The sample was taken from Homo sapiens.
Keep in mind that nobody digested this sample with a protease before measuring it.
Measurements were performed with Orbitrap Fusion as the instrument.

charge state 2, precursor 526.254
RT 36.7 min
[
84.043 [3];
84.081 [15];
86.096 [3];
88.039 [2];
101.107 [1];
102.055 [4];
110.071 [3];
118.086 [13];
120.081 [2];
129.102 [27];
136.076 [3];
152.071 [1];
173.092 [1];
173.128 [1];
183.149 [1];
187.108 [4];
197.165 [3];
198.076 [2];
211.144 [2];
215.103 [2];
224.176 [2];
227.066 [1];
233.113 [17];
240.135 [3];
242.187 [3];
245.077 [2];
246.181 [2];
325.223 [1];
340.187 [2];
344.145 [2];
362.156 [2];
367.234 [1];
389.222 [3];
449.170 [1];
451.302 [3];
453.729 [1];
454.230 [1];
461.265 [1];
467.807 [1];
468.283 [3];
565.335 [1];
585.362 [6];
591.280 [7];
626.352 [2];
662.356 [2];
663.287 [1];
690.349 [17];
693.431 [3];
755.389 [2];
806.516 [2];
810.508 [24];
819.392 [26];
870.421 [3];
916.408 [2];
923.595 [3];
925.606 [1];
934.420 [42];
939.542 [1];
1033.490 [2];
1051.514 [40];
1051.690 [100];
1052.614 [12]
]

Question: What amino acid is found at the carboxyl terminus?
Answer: Valine [V].

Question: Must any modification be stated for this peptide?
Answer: Yes, namely oxidation on M3.

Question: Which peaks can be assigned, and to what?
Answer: imm(E-H2O) (84.043); imm(K-NH3) (84.081); imm(L/I) (86.096); imm(D) (88.039); a1 (101.107); imm(E) (102.055); y1 (118.086); y2-H2O (215.103); b2-H2O (224.176); y2 (233.113); b2 (242.187); b3-CH4SO (325.223); y3-H2O (344.145); y3 (362.156); b3 (389.222); int(M(ox)SDV) (449.170); b5 (591.280); b6-CH4SO (626.352); a6 (662.356); y6 (663.287); b6 (690.349); b7-CH4SO (755.389); b7 (819.392); b8-CH4SO (870.421); b8-H2O (916.408); b8 (934.420)

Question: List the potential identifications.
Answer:
1. KLM(ox)SDVEDV 99%

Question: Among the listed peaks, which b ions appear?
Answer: b2, b3, b5, b6, b7 and b8.

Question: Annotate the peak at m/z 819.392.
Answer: The peak at m/z 819.392 is assigned to b7, which represents the first 7 residues (KLMSDVE), charge 1+.